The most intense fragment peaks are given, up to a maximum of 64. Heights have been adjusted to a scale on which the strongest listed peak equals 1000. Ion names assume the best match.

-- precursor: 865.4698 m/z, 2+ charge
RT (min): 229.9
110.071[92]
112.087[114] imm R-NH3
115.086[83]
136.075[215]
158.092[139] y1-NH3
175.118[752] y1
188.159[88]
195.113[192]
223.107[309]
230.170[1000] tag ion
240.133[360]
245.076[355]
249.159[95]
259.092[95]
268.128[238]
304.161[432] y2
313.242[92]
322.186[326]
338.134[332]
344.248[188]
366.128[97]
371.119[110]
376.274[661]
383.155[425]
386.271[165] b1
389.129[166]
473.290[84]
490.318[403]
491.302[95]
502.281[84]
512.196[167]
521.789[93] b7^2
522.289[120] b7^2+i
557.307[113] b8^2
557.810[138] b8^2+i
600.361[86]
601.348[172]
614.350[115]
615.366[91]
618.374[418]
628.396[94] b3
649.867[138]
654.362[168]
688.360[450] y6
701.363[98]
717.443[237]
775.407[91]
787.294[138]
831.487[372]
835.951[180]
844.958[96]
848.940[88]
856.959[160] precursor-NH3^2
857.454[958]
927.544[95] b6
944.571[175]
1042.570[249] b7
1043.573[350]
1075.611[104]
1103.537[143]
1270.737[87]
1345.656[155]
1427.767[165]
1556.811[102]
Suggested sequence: (tmt)-RLEGLEDALAEER
Chance of being right: 99%
Chemical formula: C70[13C]4H125N20[15N]O26
Backbone bonds with an ion: 7 of 12
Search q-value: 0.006
Organism: Chlamydomonas reinhardtii
Precursor neutral mass: 1728.925 Da
Order taken from the database: L2-E3, G4-E6, L9-E11

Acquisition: This sample is of Chlamydomonas reinhardtii origin. The sample: method: TMT 6-plex, Q Exactive Plus. Protease for the digest: trypsin. Fragmentation was carried out by HCD.